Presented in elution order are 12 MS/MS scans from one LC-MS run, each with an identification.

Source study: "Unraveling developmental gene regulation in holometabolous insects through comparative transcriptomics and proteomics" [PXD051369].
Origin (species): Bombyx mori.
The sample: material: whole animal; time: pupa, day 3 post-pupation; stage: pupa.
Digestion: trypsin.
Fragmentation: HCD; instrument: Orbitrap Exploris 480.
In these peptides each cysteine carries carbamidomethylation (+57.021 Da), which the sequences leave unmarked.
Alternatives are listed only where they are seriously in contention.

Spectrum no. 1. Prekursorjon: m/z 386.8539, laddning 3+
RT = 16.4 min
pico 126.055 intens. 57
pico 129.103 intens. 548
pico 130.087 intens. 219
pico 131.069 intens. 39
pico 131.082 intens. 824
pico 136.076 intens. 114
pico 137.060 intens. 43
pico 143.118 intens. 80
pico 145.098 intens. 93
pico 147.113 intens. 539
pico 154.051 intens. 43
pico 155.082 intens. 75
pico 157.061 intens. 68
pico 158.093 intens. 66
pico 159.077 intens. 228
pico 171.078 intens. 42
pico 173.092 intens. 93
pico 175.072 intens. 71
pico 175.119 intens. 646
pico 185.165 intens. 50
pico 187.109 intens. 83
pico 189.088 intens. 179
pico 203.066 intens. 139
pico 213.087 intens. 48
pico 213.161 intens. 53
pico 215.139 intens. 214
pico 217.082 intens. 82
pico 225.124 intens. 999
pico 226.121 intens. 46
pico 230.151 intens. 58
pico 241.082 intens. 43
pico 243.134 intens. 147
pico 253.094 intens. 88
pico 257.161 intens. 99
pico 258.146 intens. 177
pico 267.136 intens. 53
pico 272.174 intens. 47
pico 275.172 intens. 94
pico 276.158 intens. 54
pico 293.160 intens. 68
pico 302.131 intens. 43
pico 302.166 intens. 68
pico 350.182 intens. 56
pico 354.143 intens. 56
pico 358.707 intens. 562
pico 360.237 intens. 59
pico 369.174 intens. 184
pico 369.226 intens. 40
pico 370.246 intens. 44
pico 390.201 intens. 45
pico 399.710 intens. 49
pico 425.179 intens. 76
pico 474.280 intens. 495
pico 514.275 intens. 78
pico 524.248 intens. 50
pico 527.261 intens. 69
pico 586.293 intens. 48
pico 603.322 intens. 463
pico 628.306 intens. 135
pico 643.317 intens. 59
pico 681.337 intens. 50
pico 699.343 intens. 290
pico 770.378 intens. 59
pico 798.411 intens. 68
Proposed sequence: SEATAAAEHSGK
Certainty: highly likely
Explained intensity: 22% | Cleavages seen: 5 of 11 | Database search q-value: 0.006
Interpreted peaks:
mz,ion
129.103,y1-H2O
147.113,y1
699.343,y7
130.087,y1-NH3
189.088,a2
628.306,y6
187.109,y2-NH3
217.082,b2
770.378,y8
681.337,y7-H2O

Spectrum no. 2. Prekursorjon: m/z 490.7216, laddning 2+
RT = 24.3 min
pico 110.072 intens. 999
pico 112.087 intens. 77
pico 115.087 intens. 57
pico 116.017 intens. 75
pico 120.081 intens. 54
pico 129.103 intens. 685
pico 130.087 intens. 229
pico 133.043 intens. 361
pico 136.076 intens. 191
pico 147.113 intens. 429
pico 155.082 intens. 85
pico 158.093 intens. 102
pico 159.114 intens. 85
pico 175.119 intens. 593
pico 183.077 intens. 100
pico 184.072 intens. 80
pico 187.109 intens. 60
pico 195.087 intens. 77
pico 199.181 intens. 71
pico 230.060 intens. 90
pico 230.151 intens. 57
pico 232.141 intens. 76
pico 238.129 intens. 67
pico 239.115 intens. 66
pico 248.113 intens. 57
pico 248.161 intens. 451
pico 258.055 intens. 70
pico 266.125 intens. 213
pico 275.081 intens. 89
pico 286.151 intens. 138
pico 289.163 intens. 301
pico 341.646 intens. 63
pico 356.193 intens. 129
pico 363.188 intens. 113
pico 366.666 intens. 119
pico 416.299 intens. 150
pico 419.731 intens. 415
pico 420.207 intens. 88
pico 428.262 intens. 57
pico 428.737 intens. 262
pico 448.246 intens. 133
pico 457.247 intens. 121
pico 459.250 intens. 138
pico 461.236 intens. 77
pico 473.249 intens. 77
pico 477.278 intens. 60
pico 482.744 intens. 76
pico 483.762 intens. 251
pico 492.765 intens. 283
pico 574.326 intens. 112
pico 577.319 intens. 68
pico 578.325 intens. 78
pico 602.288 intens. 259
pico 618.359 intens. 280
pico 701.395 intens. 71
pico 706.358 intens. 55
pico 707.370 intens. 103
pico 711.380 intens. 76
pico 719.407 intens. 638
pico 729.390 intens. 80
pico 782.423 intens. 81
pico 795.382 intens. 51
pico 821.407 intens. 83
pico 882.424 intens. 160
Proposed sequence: CNETLDTK
Certainty: almost certain
Explained intensity: 28% | Cleavages seen: 5 of 7 | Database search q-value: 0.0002
Interpreted peaks:
mz,ion
129.103,y1-H2O
248.161,y2
147.113,y1
133.043,a1
289.163,y5²⁺
130.087,y1-NH3
459.250,y4-NH3
363.188,y3
275.081,b2
258.055,b2-NH3
577.319,y5
230.151,y2-H2O
706.358,y6

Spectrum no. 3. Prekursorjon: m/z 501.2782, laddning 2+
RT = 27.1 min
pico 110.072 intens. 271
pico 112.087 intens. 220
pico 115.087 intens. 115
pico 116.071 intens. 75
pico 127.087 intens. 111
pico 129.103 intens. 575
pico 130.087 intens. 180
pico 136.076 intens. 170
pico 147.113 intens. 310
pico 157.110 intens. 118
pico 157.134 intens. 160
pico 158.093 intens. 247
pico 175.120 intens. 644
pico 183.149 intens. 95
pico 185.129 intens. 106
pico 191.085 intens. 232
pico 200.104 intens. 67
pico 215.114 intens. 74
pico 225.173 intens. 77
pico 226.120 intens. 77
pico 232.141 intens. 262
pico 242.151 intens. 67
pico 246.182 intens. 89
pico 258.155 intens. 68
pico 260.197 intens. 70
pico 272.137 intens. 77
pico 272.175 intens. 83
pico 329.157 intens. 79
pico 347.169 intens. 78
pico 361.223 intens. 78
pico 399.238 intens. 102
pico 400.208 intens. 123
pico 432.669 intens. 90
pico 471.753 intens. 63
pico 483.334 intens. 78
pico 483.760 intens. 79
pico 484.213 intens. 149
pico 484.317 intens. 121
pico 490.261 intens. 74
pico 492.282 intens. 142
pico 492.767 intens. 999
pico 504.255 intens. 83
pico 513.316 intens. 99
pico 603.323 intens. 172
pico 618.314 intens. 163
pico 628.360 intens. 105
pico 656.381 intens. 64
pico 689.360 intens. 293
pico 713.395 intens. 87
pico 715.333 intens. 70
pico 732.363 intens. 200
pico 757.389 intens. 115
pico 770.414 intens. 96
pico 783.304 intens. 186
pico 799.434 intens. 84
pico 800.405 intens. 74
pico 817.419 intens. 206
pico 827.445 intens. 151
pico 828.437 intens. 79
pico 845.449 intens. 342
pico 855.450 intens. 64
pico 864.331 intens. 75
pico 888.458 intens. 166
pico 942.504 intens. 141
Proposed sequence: RIEVSAGGGR
Certainty: almost certain
Explained intensity: 43% | Cleavages seen: 8 of 9 | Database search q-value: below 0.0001
Interpreted peaks:
mz,ion
492.767,p-NH3²⁺
175.120,y1
845.449,y9
232.141,y2
158.093,y1-NH3
112.087,imm R-NH3
732.363,y8
603.323,y7
827.445,b9
492.282,p-H2O²⁺
157.110,y1-H2O
399.238,b3
770.414,b8
713.395,b7
504.255,y6
329.157,y4-NH3
828.437,y9-NH3
272.137,y3-NH3
215.114,y2-NH3
715.333,y8-NH3
656.381,b6

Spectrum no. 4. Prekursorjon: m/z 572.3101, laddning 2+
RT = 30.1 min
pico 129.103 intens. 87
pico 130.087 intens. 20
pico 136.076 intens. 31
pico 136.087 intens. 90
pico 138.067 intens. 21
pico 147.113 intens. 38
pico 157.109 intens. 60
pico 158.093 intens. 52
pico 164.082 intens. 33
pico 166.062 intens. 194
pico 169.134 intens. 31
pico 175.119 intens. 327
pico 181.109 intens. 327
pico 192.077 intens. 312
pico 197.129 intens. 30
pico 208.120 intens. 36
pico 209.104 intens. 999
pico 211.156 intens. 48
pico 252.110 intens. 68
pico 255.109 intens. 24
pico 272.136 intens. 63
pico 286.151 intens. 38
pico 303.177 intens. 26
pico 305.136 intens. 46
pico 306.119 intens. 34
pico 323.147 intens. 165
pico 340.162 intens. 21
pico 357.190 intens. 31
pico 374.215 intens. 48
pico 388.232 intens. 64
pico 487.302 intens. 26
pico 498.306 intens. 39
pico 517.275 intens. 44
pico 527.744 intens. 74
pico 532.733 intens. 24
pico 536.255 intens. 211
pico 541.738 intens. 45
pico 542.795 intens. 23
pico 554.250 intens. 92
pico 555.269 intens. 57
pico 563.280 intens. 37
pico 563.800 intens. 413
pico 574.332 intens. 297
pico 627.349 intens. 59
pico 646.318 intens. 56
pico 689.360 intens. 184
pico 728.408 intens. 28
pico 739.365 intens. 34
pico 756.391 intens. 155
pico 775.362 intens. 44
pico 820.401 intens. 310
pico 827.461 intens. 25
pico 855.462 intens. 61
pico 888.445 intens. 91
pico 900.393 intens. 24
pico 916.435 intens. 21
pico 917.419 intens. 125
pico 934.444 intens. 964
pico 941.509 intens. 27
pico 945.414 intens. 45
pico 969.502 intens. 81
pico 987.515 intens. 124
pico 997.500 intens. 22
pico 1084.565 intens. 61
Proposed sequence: RVIEEEVNR
Certainty: almost certain
Explained intensity: 25% | Cleavages seen: 8 of 8 | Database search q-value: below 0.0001 | Protein's organism: Bombyx mori
Interpreted peaks:
mz,ion
563.800,p-NH3²⁺
175.119,y1
756.391,b6
987.515,y8
888.445,y7
969.502,b8
388.232,y3
272.136,y2-NH3
855.462,b7
157.109,y1-H2O
627.349,b5
646.318,y5
158.093,y1-NH3
775.362,y6
517.275,y4
498.306,b4
739.365,b6-NH3
941.509,a8
827.461,a7
Apparently also in the isolation window: AHNMDSLAQR (2+, m/z 571.77): b2 209.104, y2 303.177, b3 323.147, y3 374.215, y4 487.302, y5 574.332, y6 689.360, y7 820.401, y8 934.444

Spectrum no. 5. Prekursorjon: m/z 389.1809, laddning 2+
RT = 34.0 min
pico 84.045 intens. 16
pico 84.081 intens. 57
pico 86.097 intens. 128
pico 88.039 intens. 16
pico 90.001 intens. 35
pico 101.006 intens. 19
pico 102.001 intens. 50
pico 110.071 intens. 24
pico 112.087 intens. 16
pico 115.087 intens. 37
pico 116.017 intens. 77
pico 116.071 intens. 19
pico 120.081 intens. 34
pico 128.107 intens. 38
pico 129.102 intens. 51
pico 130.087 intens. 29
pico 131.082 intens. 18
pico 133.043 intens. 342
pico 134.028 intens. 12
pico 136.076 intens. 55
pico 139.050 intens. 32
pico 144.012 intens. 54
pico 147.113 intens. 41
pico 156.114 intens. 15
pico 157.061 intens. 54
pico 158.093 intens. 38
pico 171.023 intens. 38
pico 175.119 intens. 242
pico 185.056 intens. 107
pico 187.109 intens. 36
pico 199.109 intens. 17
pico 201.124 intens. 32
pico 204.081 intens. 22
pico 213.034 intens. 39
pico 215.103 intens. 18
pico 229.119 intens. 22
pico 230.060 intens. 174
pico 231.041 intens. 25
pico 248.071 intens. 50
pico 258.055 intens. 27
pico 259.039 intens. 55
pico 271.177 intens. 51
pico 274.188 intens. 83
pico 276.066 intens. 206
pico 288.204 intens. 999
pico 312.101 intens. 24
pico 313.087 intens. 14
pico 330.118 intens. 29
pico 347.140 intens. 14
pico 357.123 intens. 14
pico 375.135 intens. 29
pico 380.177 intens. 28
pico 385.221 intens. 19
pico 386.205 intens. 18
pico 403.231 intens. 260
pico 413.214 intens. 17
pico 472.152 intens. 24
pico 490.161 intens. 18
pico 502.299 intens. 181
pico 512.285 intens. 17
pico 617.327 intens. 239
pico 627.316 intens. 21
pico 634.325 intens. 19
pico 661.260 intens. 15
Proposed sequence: CDAANVK
Certainty: highly likely
Explained intensity: 28% | Cleavages seen: 3 of 6 | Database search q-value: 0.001
Interpreted peaks:
mz,ion
133.043,a1
617.327,y6
276.066,b2
502.299,y5
84.081,imm K-NH3
129.102,y1-H2O
248.071,a2
147.113,y1
130.087,y1-NH3
380.177,p-H2O²⁺
258.055,b2-H2O
88.039,imm D

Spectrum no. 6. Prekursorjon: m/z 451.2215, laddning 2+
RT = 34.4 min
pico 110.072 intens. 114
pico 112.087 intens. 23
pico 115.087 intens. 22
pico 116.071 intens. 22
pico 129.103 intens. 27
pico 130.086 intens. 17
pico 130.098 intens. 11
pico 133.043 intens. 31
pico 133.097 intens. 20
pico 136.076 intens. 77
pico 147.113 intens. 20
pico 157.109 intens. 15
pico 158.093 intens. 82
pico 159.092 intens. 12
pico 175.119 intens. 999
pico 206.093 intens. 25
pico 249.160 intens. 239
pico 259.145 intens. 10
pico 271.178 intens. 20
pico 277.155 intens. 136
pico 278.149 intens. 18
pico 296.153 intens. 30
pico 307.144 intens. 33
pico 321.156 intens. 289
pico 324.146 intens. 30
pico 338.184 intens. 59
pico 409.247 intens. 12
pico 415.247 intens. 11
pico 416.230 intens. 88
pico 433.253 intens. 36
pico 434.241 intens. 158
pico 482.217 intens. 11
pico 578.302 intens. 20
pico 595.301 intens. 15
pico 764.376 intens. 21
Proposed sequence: HWTGLCK
Certainty: highly likely
Explained intensity: 14% | Cleavages seen: 5 of 6 | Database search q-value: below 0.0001 | Protein's organism: Bombyx mori
Interpreted peaks:
mz,ion
110.072,imm H
307.144,y2
133.043,imm C(cam)
324.146,b2
296.153,a2
129.103,y1-H2O
764.376,y6
147.113,y1
578.302,y5
130.086,y1-NH3
595.301,b5
159.092,imm W
482.217,b4

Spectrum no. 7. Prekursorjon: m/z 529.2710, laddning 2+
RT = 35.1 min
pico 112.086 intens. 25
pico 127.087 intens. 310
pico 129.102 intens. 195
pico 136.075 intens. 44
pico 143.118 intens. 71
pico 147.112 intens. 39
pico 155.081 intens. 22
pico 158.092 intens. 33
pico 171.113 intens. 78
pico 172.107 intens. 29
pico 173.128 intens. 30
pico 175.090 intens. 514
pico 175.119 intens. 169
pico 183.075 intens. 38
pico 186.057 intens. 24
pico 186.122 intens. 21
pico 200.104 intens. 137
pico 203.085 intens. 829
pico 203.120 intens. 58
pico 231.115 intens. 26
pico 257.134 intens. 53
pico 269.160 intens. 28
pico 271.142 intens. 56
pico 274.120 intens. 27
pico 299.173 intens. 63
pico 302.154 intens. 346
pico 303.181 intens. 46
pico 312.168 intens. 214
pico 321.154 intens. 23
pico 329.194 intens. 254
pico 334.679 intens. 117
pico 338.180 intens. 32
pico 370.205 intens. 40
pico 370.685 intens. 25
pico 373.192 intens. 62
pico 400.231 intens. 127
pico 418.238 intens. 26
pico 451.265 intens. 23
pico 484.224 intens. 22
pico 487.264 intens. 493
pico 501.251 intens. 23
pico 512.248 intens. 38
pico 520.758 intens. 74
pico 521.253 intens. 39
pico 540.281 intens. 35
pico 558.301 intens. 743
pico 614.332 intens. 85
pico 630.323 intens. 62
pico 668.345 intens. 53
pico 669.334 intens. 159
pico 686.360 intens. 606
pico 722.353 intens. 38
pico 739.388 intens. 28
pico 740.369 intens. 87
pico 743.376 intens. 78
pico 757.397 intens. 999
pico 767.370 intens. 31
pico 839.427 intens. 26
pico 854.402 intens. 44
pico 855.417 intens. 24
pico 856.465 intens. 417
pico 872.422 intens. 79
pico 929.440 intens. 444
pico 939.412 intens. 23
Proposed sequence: KGEEYIYR
Certainty: highly likely
Explained intensity: 13% | Cleavages seen: 7 of 7 | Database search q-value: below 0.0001
Interpreted peaks:
mz,ion
929.440,y7
175.119,y1
614.332,y4
872.422,y6
743.376,y5
520.758,p-NH3²⁺
854.402,y6-H2O
136.075,imm Y
158.092,y1-NH3
338.180,y2
112.086,imm R-NH3
321.154,y2-NH3
451.265,y3
186.122,b2
Apparently also in the isolation window: AMVAQASAPGR (2+, m/z 529.78): b2 203.085, b3 302.154, y3 329.194, b4 373.192, y4 400.231, y5 487.264, b5 501.251, y6 558.301, y7 686.360, y8 757.397, y9 856.465

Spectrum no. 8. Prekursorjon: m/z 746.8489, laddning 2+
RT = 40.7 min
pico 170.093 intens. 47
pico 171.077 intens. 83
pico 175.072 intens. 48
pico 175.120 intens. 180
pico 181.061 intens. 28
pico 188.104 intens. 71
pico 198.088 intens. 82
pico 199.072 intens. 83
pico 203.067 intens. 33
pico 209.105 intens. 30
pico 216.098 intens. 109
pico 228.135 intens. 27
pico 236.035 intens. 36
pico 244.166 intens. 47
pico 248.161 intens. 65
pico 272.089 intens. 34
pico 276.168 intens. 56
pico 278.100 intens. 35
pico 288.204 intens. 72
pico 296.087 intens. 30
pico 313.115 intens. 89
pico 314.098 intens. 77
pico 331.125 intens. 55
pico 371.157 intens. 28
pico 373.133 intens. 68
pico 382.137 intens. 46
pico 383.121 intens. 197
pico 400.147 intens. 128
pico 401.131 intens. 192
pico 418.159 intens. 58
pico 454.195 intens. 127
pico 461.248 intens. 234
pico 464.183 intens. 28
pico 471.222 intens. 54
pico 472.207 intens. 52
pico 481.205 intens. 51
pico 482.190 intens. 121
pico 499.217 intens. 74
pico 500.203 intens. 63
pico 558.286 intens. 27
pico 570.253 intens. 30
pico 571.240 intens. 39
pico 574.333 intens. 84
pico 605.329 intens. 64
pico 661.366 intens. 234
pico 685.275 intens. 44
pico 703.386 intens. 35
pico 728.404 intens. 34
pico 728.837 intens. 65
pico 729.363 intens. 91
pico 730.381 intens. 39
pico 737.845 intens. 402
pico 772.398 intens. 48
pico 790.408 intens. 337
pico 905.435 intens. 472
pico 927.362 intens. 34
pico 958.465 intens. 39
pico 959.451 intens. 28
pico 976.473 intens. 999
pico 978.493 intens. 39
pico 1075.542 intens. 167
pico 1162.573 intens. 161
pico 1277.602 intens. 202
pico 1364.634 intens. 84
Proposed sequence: QSDSVADESIGQTR
Certainty: almost certain
Explained intensity: 74% | Cleavages seen: 12 of 13 | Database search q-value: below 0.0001
Interpreted peaks:
mz,ion
976.473,y9
905.435,y8
737.845,p-H2O²⁺
790.408,y7
461.248,y4
661.366,y6
1277.602,y12
401.131,b4-NH3
175.120,y1
1075.542,y10
1162.573,y11
400.147,b4-H2O
216.098,b2
313.115,b3-H2O
574.333,y5
1364.634,y13
199.072,b2-NH3
198.088,b2-H2O
314.098,b3-NH3
499.217,b5-H2O
188.104,a2
500.203,b5-NH3
418.159,b4
276.168,y2
331.125,b3
175.072,internal SD-CO
772.398,y7-H2O
685.275,b7-H2O
958.465,y9-H2O
571.240,b6-NH3
203.067,internal SD
570.253,b6-H2O
959.451,y9-NH3

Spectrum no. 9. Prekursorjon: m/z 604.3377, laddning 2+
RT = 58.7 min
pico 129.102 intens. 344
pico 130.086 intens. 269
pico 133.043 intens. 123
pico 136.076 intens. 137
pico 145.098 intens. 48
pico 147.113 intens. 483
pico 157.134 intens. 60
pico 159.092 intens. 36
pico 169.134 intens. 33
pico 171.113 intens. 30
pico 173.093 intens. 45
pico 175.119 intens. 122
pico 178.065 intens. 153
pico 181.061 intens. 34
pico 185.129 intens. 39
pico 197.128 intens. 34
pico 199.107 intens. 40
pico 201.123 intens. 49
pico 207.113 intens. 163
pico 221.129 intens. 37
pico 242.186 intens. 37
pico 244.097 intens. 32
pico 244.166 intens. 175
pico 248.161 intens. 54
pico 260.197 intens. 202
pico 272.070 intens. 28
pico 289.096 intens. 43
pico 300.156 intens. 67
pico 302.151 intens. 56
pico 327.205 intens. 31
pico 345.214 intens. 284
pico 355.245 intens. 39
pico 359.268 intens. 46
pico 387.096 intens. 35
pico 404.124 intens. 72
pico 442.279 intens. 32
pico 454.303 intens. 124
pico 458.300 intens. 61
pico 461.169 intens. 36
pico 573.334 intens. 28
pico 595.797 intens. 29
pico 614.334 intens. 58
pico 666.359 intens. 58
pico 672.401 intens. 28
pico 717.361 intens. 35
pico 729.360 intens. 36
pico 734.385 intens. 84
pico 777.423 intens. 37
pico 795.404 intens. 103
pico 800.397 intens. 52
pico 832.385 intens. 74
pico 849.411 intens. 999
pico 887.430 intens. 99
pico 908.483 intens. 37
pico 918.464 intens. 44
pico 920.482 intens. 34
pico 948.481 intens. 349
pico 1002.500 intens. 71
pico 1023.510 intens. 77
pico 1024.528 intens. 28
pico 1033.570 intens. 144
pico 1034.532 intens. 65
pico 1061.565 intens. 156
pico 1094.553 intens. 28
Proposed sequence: RVVSYEDVLK
Certainty: almost certain
Explained intensity: 53% | Cleavages seen: 6 of 9 | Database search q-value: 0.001
Interpreted peaks:
mz,ion
849.411,b7
147.113,y1
948.481,b8
129.102,y1-H2O
130.086,y1-NH3
260.197,y2
1061.565,b9
1033.570,a9
136.076,imm Y
734.385,b6
832.385,b7-NH3
359.268,y3
355.245,b3
242.186,y2-H2O
717.361,b6-NH3
920.482,a8
442.279,b4
Apparently also in the isolation window: LADIESEFKR (2+, m/z 604.32): y1 175.119, b2 185.129, b3 300.156, y5 666.359, y6 795.404, y7 908.483, y8 1023.510, y9 1094.553

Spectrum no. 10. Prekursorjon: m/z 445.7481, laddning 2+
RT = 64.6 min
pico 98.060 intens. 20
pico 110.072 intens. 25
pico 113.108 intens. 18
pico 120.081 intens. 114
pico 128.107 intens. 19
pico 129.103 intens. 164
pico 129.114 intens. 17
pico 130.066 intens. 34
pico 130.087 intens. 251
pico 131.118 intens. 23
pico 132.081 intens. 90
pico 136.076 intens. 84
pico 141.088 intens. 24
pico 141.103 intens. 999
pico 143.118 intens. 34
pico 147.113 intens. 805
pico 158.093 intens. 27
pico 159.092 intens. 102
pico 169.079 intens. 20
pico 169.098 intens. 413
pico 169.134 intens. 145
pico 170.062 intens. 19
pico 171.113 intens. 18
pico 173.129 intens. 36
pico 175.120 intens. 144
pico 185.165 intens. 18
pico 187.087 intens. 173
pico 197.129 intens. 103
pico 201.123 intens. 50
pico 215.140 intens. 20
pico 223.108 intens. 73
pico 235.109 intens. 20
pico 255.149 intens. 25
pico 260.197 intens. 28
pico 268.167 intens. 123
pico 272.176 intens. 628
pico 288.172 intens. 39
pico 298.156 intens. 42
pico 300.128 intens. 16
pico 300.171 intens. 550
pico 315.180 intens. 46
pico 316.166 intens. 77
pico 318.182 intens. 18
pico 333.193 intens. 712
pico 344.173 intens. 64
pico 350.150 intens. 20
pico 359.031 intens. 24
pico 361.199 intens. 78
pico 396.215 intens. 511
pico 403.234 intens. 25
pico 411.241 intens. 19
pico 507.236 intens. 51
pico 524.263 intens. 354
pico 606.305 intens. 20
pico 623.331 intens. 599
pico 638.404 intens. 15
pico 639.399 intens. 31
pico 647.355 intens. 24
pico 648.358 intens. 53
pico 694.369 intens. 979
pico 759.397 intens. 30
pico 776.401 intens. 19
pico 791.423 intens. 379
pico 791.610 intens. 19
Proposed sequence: VPAVYWR
Certainty: almost certain
Explained intensity: 39% | Cleavages seen: 6 of 6 | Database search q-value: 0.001
Interpreted peaks:
mz,ion
694.369,y5
623.331,y4
396.215,y6²⁺
791.423,y6
524.263,y3
169.134,a2
175.120,y1
268.167,b3
197.129,b2
159.092,imm W
136.076,imm Y
361.199,y2
344.173,y2-NH3
507.236,y3-NH3
158.093,y1-NH3
606.305,y4-NH3
129.114,imm R

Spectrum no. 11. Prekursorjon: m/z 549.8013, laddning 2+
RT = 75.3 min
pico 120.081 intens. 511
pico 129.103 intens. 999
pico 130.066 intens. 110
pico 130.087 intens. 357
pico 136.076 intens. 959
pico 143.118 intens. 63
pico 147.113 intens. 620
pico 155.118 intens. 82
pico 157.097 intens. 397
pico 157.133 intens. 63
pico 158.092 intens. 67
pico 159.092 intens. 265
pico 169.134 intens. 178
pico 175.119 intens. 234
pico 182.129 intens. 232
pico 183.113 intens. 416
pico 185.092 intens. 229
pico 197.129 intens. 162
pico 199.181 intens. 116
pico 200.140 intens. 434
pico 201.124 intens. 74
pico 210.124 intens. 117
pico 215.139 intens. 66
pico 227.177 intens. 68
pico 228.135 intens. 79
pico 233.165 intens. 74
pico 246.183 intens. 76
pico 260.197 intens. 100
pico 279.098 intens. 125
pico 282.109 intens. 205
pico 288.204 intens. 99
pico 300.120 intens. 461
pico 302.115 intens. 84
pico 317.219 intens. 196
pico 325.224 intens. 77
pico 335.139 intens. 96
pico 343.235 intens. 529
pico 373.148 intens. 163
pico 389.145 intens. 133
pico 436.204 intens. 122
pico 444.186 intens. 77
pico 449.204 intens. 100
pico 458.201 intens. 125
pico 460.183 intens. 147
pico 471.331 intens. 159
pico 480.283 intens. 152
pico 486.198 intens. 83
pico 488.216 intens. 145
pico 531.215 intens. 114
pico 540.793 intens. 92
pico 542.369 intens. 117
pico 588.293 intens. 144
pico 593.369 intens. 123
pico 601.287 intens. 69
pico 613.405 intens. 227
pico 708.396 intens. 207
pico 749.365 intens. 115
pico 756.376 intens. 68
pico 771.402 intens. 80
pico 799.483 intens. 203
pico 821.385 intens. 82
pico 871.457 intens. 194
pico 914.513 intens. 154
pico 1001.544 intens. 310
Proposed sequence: QVYDLYGLK
Certainty: highly likely
Explained intensity: 39% | Cleavages seen: 7 of 8 | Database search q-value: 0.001 | Protein's organism: Bombyx mori
Interpreted peaks:
mz,ion
129.103,y1-H2O
136.076,imm Y
147.113,y1
200.140,a2
130.087,y1-NH3
708.396,y6
317.219,y3
871.457,y7
480.283,y4
488.216,b4-H2O
593.369,y5
210.124,b2-H2O
260.197,y2
449.204,internal DLYG
540.793,p-H2O²⁺
821.385,b7-H2O
228.135,b2

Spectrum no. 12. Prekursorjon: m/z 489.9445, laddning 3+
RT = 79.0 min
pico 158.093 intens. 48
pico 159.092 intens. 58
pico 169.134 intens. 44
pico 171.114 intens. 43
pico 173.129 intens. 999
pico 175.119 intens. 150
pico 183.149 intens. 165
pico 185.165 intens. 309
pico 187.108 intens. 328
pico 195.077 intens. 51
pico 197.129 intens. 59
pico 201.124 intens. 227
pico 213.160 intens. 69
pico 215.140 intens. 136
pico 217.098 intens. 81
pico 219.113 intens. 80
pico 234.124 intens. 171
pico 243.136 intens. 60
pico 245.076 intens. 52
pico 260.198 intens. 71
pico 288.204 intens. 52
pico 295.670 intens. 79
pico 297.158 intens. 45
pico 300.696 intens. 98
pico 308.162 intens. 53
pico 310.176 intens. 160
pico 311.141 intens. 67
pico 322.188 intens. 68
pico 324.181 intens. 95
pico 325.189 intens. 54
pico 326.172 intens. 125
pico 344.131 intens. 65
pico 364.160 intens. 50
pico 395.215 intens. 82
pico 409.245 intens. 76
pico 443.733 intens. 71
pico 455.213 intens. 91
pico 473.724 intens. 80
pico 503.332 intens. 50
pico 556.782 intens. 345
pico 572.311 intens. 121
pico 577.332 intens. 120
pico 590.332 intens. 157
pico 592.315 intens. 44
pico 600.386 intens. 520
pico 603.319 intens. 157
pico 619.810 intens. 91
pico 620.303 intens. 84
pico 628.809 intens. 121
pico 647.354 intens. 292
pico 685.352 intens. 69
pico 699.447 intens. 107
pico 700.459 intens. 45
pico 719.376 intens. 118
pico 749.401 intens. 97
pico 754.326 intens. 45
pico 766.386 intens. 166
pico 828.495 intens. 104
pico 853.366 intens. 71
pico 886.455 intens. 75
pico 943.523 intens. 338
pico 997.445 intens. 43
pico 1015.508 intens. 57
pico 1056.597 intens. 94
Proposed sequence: SINPLDEVPSKLR
Certainty: almost certain
Explained intensity: 43% | Cleavages seen: 10 of 12 | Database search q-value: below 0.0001
Interpreted peaks:
mz,ion
173.129,a2
600.386,y5
943.523,y8
647.354,b12²⁺
201.124,b2
175.119,y1
326.172,internal PLD
577.332,y10²⁺
699.447,y6
828.495,y7
300.696,y5²⁺
1056.597,y9
455.213,internal PLDE
325.189,internal INP
288.204,y2
503.332,y4
158.093,y1-NH3
297.158,b3-H2O